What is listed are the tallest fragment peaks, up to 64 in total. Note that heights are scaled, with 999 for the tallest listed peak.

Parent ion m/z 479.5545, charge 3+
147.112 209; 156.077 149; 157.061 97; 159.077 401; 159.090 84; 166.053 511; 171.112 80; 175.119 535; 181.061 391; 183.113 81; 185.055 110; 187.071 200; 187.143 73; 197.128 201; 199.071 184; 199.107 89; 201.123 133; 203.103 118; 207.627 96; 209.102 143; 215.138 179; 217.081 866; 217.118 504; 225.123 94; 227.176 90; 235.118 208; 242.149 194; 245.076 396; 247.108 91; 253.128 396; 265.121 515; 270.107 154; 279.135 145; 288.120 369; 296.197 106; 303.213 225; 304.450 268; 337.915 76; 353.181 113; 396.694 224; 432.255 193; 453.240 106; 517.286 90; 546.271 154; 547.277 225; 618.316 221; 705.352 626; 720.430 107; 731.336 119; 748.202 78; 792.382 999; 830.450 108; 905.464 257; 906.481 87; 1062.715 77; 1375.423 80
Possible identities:
1) DETGELSSADEKR - very high
Mods: none
Chemical formula: C56H93N17O27
Error: -0.7 ppm
Bond coverage: 10 of 12
From protein: Regulator of nonsense transcripts 1 (UPF1, Q92900)
Organism: Homo sapiens
Labelled peaks:
147.112 209 ?; 156.077 149 ?; 157.061 97 ?; 159.077 401 TG internal; 159.090 84 ?; 166.053 511 ?; 171.112 80 ?; 175.119 535 y1; 181.061 391 ?; 183.113 81 LS-H2O internal; 185.055 110 ?; 187.071 200 GE internal; 187.143 73 ?; 197.128 201 ?; 199.071 184 ?; 199.107 89 ?; 201.123 133 LS internal; 203.103 118 ?; 207.627 96 y3-H2O²⁺; 209.102 143 ?; 215.138 179 ?; 217.081 866 a2; 217.118 504 ?; 225.123 94 ?; 227.176 90 ?; 235.118 208 ?; 242.149 194 ?; 245.076 396 b2; 247.108 91 ?; 253.128 396 ?; 265.121 515 ?; 270.107 154 ETG-H2O internal; 279.135 145 ?; 288.120 369 ETG internal; 296.197 106 ?; 303.213 225 y2; 304.450 268 ?; 337.915 76 ?; 353.181 113 y6²⁺; 396.694 224 y7²⁺; 432.255 193 y3; 453.240 106 y8²⁺; 517.286 90 ?; 546.271 154 y10²⁺; 547.277 225 y4; 618.316 221 y5; 705.352 626 y6; 720.430 107 ?; 731.336 119 ?; 748.202 78 ?; 792.382 999 y7; 830.450 108 ?; 905.464 257 y8; 906.481 87 ?; 1062.715 77 ?; 1375.423 80 ?

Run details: Organism of origin: Homo sapiens. The sample: material: cells; extract: streptavidin pull-down of biotinylated proteins. Proteolysis was carried out with trypsin. Which instrument? Q Exactive HF. Peaks come from MaxQuant's processed lists, in which most multiply charged fragments are given as 1+.